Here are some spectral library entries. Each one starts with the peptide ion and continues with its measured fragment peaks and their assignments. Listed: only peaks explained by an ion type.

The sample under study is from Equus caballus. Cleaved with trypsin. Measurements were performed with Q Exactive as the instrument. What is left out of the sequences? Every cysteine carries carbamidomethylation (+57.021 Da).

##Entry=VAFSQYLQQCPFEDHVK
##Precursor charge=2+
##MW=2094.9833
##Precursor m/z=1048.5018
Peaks
peak 120.081 / 100 immonium F
peak 871.433 / 43 y7
peak 110.072 / 40 immonium H
peak 216.099 / 33 internal SQ
peak 101.072 / 32 immonium Q
peak 171.113 / 32 b2
peak 136.076 / 30 immonium Y
peak 383.241 / 26 y3
peak 129.103 / 25 y1-H2O
peak 379.162 / 23 internal SQY
peak 147.113 / 22 y1
peak 143.118 / 21 a2
peak 1031.459 / 21 y8
peak 237.135 / 18 internal HV
peak 318.182 / 18 b3
peak 498.268 / 17 y4
peak 1270.548 / 16 y10-NH3
peak 363.167 / 16 internal FSQ
peak 725.327 / 15 internal PFEDHV
peak 627.310 / 14 y5
Confidence: 0.99